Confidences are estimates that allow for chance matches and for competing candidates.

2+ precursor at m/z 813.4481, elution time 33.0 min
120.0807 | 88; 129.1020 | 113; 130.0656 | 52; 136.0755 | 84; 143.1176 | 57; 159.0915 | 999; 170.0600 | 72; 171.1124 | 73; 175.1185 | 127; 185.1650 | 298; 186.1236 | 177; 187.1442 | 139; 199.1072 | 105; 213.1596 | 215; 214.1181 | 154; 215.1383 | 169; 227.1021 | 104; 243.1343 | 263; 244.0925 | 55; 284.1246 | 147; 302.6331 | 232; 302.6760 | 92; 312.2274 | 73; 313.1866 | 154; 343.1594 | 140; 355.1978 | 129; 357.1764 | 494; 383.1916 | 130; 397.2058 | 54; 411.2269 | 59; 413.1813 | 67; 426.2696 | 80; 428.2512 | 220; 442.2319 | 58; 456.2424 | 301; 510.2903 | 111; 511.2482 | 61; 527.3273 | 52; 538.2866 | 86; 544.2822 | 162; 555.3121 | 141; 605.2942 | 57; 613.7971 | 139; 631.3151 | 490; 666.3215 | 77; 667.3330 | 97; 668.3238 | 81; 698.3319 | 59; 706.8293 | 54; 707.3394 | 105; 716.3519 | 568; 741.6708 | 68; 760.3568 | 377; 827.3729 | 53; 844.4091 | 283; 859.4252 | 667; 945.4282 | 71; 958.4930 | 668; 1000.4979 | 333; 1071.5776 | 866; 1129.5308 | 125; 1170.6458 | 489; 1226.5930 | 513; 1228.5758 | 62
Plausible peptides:
* LENVVLVVESPQGSR (prob. 99%)
Modified residues: none
Chemical formula: C70H120N20O24
Mass error: +2.0 ppm
Share of listed intensity explained: 51%
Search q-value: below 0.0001
Measured neutral mass: 1624.882 Da
Ion assignments: 175.1185 is y1, 544.2822 is y5, 631.3151 is y6, 760.3568 is y7, 859.4252 is y8, 958.4930 is y9, 1071.5776 is y10, 1170.6458 is y11, 243.1343 is b2, 357.1764 is b3, 456.2424 is b4, 555.3121 is b5, 538.2866 is b5-17, 215.1383 is a2, 428.2512 is a4, 186.1236 is int. NV-28, 214.1181 is int. NV, 244.0925 is int. EN, 312.2274 is int. VVL, 313.1866 is int. NVV, 343.1594 is int. ENV, 426.2696 is int. NVVL, 442.2319 is int. ENVV
Probable second peptide in the scan: VIWPEGVQPMANQR/2 at m/z 812.92, with 213.1596 is b2, 716.3519 is y6, 844.4091 is y7, 1000.4979 is y9, 1226.5930 is y11

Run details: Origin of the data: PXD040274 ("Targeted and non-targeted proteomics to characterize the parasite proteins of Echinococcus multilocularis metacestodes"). Sample: Echinococcus multilocularis. The sample: material: metacestode vesicle tissue; method: nanoLC C18, Q Exactive, data-dependent label-free. Protease used: trypsin. The fragments were produced by HCD.